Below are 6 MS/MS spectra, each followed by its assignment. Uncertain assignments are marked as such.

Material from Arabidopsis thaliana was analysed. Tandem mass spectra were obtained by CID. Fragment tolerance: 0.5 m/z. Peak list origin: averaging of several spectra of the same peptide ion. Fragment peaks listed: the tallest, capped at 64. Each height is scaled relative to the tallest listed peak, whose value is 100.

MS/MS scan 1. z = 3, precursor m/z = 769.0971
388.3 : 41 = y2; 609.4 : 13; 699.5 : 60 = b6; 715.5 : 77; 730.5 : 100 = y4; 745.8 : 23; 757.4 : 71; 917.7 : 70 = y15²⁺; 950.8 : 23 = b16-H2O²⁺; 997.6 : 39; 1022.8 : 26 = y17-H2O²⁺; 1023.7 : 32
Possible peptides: {"[iTRAQ4plex]-VNNAGVANALIQHEWRPK[iTRAQ4plex]": "60%", "something unlisted": "40%"}

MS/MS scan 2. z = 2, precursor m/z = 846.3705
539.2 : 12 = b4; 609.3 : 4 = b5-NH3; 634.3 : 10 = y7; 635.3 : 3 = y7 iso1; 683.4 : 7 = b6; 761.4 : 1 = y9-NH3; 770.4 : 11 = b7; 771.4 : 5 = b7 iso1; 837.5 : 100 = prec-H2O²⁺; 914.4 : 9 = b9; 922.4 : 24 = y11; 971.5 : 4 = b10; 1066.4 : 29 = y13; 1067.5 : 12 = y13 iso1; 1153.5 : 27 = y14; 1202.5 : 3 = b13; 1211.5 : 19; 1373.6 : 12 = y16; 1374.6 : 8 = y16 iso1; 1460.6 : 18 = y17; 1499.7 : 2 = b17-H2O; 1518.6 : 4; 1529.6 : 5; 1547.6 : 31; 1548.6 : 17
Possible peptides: {"[iTRAQ4plex]-SSYGSGSGSGSGSGSGNR": "99%"}
Elemental formula: C61[13C]3H102N23[15N]O30; Protein's organism: Arabidopsis thaliana

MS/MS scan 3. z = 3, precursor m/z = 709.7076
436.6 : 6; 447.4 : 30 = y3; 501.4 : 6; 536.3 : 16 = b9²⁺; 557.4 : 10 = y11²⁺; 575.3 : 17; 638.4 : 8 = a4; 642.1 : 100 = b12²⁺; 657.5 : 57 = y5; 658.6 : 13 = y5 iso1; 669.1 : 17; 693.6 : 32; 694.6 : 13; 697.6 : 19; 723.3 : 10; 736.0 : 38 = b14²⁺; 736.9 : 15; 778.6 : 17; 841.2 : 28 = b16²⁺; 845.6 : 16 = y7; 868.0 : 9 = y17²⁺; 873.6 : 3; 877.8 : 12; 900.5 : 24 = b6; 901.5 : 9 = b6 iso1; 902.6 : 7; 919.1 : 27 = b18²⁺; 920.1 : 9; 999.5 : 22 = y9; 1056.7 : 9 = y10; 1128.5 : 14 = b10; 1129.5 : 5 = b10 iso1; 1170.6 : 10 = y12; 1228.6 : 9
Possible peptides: {"[iTRAQ4plex]-TFC[Carbamidomethyl]IPHGGGGPGMGPIGVK[iTRAQ4plex]": "99%"}
Elemental formula: C89[13C]6H151N25[15N]2O24S2

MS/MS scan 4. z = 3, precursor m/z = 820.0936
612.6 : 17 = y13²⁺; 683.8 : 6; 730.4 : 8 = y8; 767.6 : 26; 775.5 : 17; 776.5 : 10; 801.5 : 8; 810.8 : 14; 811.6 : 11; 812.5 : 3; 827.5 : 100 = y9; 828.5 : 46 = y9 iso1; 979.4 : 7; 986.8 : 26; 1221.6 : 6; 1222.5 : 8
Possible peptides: {"[iTRAQ4plex]-RGMDVVDM[Oxidation]GNPLSVPVGGATLGR": "30%", "[iTRAQ4plex]-RGM[Oxidation]DVVDMGNPLSVPVGGATLGR": "25%", "something unlisted": "45%"}
These differ only in where the modification sits.

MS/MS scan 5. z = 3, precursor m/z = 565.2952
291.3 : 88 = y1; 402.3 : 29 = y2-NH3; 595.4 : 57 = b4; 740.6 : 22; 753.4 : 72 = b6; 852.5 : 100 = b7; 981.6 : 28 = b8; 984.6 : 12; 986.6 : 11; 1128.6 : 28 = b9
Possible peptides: {"[iTRAQ4plex]-SYTVTGVEM[Oxidation]FQK[iTRAQ4plex]": "99%"}
Elemental formula: C70[13C]6H120N16[15N]2O23S; Protein's organism: Arabidopsis thaliana

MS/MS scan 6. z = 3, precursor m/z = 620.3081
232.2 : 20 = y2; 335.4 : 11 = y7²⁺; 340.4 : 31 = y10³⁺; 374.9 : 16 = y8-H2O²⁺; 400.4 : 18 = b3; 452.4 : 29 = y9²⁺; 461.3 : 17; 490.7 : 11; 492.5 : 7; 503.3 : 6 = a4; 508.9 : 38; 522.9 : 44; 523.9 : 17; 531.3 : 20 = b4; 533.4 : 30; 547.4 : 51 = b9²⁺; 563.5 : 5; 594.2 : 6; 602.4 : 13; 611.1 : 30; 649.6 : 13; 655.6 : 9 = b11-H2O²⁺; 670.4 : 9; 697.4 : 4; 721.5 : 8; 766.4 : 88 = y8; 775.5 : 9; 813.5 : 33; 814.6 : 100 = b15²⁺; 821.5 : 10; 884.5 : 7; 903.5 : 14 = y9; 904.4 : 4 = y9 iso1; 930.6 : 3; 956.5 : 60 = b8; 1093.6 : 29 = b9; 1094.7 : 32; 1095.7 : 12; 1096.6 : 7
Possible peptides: {"[iTRAQ4plex]-GVVMNPVDHPHGGGEGR": "90%"}
Elemental formula: C75[13C]3H123N26[15N]O24S; Protein's organism: Arabidopsis thaliana